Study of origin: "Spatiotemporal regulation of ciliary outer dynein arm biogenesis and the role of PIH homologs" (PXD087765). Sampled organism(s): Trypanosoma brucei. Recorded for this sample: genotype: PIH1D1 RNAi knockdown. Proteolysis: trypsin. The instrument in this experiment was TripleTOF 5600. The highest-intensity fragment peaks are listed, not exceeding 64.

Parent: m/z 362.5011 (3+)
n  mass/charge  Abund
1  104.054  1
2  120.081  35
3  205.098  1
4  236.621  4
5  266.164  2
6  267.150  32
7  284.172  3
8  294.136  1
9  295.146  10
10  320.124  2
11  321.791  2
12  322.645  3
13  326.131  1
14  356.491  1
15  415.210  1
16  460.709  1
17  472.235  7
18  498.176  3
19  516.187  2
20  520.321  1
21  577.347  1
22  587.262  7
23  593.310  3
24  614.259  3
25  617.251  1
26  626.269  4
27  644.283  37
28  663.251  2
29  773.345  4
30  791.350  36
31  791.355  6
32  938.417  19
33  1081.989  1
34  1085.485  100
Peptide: FFFGDGMHK
Match confidence: 99%
Mods: none
Monoisotopic mass: 1084.4800 Da
Precursor mass error: +1.3 ppm
Cleavages seen: 7 of 8
From protein: Uncharacterized protein (Tb10.26.0340, Q389I4)
Location: 184-192
Species: Trypanosoma brucei
Order not shown by the fragments: H8-K9
Assignments: p 1085.485; y6 644.283; y7 791.350; imm F 120.081; a2 267.150; y8 938.417; b2 295.146; y5 587.262; y4 472.235; y6-18 626.269; y7-18 773.345; y4(2+) 236.621; y2 284.172; y6(2+) 322.645; b5 614.259; int(FGD) 320.124; y2-18 266.164; int(FG) 205.098; y8-18(2+) 460.709; int(GMH) 326.131; y3 415.210; imm M 104.054; y5(2+) 294.136